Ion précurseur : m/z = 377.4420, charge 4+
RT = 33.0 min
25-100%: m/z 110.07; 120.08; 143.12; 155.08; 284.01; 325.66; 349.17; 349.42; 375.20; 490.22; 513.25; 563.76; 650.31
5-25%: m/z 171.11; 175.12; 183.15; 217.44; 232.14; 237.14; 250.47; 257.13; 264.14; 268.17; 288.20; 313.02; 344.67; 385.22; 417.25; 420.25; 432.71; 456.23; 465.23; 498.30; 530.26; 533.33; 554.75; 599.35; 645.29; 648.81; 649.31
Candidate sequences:
#1 LPGIFDDVHGSHGR, almost certain, 99%
PTMs: none; Chemical formula: C66H99N21O20; Calculated mass: 1505.7375 Da; Share of listed intensity explained: 85%; Measured neutral mass: 1505.739 Da; Order not shown by the fragments: S11-H12
Annotated peaks:
175.12 y1
232.14 y2
456.23 y4
513.25 y5
257.13 y5++
650.31 y6
325.66 y6++
217.44 y6+++
375.20 y7++
250.47 y7+++
432.71 y8++
490.22 y9++
563.76 y10++
648.81 y12++
465.23 y13+++
349.17 y13++++
268.17 b3
554.75 y10-H2O++
183.15 a2
143.12 internal GI-CO
155.08 internal PG
171.11 internal GI
237.14 internal VH
530.26 internal PGIFD
645.29 internal PGIFDD
110.07 Imm-H
120.08 Imm-F
349.42 y13++++ isotope
649.31 y12++ isotope

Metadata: Derived from Homo sapiens. The peptides come from proteins digested with trypsin. The technique used to fragment the peptides was HCD.